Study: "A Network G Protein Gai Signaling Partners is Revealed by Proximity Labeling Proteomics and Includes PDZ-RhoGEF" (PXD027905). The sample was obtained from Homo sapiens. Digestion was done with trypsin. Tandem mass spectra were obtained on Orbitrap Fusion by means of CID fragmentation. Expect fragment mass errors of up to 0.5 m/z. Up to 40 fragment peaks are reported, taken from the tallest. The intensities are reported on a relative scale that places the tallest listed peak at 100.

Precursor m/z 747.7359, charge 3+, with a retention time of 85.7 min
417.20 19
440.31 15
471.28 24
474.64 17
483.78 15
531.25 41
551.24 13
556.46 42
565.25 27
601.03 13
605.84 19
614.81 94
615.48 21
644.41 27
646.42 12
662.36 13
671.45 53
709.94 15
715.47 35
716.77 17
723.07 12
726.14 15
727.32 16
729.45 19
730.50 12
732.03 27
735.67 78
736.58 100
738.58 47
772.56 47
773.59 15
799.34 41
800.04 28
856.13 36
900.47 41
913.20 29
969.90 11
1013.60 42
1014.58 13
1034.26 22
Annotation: {"y3": 417.20, "b6²⁺": 440.31, "b2": 471.28, "b7²⁺": 483.78, "y4": 531.25, "b8²⁺": 565.25, "b9-H2O²⁺": 605.84, "b9²⁺": 614.81, "y5": 644.41, "b10-H2O²⁺": 662.36, "b10²⁺": 671.45, "b11²⁺": 735.67, "y6": 772.56, "y6 13C": 773.59, "b12²⁺": 799.34, "b13²⁺": 856.13, "y7": 900.47, "b14²⁺": 913.20, "b15²⁺": 969.90, "y8": 1013.60, "y8 13C": 1014.58, "b16²⁺": 1034.26}
First choice: (ac)-AK(tmt)PSHSSYVLQQLNNQR - 99%
Mods: acetylation on the N-terminus and a TMT 6/10/11-plex tag on K2
Chemical formula: C94[13C]4H158N29[15N]O30
Theoretical neutral mass: 2240.1865 Da
Precursor error: -0.3 ppm
Matched intensity: 61%
Bond coverage: 12 of 16